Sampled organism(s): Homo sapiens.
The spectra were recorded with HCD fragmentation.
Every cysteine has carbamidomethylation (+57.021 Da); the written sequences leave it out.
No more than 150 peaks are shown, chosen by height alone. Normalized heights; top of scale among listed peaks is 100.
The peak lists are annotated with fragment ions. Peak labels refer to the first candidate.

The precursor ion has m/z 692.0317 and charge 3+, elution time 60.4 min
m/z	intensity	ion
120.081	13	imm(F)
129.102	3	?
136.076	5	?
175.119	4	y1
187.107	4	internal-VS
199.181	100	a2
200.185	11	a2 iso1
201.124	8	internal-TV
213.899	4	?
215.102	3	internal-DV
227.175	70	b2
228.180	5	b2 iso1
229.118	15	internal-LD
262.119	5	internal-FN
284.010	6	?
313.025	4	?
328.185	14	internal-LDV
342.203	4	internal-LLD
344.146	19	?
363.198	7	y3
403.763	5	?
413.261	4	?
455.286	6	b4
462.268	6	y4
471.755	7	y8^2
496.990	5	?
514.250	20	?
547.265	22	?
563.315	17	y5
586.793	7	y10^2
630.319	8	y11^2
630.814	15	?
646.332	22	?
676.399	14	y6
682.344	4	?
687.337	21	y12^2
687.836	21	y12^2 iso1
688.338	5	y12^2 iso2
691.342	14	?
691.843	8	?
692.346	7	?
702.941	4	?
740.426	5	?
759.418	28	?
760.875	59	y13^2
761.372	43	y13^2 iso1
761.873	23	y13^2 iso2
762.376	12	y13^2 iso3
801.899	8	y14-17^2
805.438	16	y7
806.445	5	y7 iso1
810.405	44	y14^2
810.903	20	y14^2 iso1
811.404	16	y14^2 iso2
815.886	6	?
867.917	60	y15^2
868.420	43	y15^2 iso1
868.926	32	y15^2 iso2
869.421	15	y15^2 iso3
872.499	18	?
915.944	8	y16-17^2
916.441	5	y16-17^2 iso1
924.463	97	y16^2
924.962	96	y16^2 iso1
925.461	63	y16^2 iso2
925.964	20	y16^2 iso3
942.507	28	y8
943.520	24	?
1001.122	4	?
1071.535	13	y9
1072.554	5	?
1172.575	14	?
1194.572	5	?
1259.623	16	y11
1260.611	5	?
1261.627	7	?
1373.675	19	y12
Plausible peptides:
1. LLLDVFNSTEHELTVSTR - high
Modified residues: none
Chemical formula: C91H148N24O31
Error: -0.5 ppm
Explained intensity: 80%
Bonds covered: 15 of 17
Source protein: Trafficking protein particle complex subunit 9 (TRAPPC9, Q96Q05)
Measured neutral mass: 2073.073 Da
Order taken from the database: S16-T17